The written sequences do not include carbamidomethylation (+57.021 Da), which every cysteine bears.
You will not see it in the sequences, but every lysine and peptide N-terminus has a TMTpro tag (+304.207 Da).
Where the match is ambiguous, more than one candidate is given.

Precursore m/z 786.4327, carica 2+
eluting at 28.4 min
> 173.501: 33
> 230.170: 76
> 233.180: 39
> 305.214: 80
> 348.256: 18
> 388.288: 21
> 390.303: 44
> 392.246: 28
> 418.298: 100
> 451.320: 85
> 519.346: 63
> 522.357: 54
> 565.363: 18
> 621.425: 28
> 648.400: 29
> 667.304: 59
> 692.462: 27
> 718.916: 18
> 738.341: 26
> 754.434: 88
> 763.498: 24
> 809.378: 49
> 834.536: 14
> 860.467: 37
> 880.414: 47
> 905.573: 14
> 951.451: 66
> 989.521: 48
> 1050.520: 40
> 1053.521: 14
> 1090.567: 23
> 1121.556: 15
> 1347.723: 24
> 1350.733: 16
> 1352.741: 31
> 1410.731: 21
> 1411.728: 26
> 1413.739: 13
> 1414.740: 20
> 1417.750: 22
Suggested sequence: SCDAAAAVAK - 90%
Modified residues: only the fixed ones; Calculated mass: 1570.8634 Da; Matched intensity: 44%; Order not fixed by the main ion series: C2-D3
Assignments:
* 451.32 = y1
* 522.36 = y2
* 621.43 = y3
* 692.46 = y4
* 763.50 = y5
* 834.54 = y6
* 905.57 = y7
* 392.25 = b1
* 667.30 = b3
* 738.34 = b4
* 809.38 = b5
* 880.41 = b6
* 951.45 = b7
* 1050.52 = b8
* 1121.56 = b9
* 305.21 = intact tag

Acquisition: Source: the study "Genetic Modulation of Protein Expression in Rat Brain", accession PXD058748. Source species: Rattus norvegicus. Conditions of this sample: material: whole brain. For digestion, trypsin was used. Spectra were recorded on Orbitrap Fusion using HCD fragmentation.